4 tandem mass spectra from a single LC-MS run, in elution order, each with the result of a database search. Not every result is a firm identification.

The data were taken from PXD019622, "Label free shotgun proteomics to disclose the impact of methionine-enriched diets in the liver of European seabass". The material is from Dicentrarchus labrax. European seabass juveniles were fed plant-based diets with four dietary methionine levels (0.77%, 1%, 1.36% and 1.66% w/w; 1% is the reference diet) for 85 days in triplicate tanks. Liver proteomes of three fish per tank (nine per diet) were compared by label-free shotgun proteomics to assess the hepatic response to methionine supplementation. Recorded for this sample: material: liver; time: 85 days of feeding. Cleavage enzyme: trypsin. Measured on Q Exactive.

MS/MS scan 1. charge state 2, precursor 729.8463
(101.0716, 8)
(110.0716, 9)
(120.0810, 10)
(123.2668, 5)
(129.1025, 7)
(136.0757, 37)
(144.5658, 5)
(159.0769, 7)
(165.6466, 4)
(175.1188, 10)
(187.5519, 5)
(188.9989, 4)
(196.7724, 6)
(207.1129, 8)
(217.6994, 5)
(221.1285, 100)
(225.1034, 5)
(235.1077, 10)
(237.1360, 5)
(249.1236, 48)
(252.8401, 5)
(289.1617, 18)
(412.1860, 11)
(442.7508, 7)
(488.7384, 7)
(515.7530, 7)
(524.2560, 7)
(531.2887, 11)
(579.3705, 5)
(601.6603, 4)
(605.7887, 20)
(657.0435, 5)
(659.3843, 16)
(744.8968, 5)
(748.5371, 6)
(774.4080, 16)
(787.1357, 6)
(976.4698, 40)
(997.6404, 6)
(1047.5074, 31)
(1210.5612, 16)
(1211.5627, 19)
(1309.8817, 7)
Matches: not identified

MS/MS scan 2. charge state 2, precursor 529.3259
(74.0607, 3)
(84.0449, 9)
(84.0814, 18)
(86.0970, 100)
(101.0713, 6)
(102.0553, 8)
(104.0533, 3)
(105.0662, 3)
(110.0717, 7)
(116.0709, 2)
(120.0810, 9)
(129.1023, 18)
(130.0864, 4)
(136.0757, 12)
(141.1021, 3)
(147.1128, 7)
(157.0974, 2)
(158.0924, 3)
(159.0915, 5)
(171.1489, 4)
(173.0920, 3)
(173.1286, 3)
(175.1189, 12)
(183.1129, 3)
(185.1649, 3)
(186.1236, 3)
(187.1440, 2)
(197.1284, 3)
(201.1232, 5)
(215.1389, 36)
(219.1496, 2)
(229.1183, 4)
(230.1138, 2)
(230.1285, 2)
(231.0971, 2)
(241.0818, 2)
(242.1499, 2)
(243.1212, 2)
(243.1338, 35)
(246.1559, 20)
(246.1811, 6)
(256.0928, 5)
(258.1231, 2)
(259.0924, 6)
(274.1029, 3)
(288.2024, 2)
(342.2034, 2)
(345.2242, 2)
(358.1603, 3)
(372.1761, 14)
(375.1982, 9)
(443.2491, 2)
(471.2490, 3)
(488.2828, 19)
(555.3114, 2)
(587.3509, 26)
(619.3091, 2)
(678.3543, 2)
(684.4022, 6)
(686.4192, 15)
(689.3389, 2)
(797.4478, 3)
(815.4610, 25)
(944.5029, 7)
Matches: no confident match
Several fragments fit a peptide of similar m/z: IEEVVLEAR, 2+, precursor 529.30. Ions: y1 175.1189, b2 243.1338, y2 246.1559, b3 372.1761, y3 375.1982, y4 488.2828, y5 587.3509, y6 686.4192, y7 815.4610, y8 944.5029

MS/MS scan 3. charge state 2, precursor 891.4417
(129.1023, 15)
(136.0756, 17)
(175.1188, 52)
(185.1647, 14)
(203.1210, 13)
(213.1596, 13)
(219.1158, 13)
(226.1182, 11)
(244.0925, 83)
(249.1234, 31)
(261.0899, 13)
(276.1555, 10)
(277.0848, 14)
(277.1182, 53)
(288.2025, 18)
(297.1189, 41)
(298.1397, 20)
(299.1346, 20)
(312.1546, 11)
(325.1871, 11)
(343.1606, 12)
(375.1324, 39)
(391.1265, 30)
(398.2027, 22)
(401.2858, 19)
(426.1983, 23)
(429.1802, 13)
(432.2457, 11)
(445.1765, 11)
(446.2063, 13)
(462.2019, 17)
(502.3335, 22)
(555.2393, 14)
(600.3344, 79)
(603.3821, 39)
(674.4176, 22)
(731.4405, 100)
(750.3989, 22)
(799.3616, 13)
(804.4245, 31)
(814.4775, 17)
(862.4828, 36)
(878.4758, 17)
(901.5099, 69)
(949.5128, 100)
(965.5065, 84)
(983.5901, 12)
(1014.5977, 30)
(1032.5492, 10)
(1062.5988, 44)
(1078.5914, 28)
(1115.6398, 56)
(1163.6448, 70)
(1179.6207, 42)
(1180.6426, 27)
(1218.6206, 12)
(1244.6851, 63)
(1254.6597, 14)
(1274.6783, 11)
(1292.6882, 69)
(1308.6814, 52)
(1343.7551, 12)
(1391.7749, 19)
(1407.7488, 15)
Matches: no confident match

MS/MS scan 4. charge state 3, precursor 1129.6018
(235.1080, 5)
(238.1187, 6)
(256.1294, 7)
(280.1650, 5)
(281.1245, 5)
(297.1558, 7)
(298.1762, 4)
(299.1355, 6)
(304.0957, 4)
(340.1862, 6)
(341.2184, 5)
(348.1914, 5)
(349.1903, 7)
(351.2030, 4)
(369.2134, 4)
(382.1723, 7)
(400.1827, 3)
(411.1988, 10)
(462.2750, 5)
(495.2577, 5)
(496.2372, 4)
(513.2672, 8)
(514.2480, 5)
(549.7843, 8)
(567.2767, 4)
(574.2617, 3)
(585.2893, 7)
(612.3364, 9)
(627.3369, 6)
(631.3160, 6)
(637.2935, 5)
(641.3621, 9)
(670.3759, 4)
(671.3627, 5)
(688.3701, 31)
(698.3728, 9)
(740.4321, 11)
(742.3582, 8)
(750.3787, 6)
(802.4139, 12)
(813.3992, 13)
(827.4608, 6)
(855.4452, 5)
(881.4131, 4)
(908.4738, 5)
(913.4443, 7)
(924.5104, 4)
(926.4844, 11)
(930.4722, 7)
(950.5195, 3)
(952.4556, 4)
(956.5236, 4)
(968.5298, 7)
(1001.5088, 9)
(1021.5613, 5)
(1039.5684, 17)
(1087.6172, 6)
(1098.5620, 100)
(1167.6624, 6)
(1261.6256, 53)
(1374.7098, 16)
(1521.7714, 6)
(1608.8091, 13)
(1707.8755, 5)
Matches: no reliable match